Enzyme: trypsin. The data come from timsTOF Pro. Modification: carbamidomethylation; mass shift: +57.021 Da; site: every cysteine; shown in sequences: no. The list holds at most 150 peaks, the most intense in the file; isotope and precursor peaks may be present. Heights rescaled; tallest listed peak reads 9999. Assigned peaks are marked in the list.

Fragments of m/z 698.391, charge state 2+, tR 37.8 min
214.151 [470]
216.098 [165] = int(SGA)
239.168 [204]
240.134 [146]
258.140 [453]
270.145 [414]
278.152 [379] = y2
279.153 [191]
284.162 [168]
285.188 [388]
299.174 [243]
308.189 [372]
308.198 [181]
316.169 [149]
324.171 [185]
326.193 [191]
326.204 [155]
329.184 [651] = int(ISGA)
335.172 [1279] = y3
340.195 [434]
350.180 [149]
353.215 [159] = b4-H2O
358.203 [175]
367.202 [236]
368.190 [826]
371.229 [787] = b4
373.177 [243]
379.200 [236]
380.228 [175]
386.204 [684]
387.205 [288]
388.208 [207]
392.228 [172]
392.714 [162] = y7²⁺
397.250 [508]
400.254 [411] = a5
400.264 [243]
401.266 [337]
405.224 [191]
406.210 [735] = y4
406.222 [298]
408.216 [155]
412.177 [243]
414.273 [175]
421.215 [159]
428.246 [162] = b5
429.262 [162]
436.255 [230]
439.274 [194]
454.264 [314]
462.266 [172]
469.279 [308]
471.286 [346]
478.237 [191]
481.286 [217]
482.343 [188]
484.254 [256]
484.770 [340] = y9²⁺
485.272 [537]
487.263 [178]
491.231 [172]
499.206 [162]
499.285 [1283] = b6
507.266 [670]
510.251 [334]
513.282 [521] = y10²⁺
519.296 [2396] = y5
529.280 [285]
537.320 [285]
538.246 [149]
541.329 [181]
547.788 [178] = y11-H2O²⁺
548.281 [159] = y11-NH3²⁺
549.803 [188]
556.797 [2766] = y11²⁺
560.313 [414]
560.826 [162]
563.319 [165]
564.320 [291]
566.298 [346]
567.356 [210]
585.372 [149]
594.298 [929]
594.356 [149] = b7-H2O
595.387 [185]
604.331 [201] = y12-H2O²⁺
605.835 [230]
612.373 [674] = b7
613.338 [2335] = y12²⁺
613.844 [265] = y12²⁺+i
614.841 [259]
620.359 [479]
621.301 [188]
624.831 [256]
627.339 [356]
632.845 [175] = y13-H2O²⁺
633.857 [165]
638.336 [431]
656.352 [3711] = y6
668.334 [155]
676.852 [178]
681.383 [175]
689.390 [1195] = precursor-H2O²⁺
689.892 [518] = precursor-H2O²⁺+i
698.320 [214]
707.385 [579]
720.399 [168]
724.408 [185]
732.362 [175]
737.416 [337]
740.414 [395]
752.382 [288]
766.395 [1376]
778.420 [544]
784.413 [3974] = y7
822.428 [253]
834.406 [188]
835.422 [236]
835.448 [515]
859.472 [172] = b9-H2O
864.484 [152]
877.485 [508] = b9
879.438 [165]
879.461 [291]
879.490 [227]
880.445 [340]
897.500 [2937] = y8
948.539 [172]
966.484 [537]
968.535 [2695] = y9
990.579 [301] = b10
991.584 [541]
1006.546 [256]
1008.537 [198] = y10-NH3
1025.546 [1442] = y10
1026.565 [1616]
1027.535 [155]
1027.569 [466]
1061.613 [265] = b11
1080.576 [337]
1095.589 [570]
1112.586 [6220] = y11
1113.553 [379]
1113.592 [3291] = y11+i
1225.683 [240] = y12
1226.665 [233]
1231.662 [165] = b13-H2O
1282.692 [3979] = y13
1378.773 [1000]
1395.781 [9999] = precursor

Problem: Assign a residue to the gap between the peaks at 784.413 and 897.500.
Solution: A residue mass of 113.084, that of leucine or isoleucine (L/I), matches the observed gap of 113.087.

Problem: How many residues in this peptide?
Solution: It has 14 residues.

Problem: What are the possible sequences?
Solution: IGISGAIQHLAGMK
Assignment confidence: 99%

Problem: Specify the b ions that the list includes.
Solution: b4, b5, b6, b7, b9, b10 and b11.

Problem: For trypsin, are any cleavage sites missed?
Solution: There are none.

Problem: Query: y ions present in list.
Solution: y2, y3, y4, y5, y6, y7, y8, y9, y10, y11, y12 and y13.

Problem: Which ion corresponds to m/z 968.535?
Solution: That's y9 at m/z 968.535, in other words the last 9 residues (AIQHLAGMK), charge 1+.